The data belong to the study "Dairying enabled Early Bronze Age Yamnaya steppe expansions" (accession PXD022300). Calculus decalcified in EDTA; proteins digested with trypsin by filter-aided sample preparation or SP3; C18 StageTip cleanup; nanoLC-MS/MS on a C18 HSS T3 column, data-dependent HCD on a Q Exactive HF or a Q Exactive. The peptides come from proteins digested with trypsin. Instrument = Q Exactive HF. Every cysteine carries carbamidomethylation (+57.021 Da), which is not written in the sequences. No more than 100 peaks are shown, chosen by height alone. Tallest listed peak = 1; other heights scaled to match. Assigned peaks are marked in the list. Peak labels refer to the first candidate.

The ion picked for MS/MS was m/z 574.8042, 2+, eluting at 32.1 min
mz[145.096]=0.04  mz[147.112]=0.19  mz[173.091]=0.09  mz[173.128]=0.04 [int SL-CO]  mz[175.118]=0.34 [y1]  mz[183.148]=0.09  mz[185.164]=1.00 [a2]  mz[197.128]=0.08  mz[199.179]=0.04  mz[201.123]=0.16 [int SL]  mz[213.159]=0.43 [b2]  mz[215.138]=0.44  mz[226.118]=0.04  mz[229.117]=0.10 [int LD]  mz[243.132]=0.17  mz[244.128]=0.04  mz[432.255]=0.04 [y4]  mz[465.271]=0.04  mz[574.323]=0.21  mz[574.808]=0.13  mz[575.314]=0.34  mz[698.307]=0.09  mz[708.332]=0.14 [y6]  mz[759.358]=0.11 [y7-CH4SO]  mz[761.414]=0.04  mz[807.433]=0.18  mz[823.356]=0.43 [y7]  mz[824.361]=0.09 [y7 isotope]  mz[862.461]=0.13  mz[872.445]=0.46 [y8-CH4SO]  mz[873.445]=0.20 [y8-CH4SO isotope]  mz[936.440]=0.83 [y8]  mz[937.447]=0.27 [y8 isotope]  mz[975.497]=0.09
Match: VILDEM[+15.9949]GSLR (prob. 99%)
PTMs: oxidation on M6 | Calculated mass: 1147.5907 Da | Error: +2.7 ppm | Neutral mass: 1147.594 Da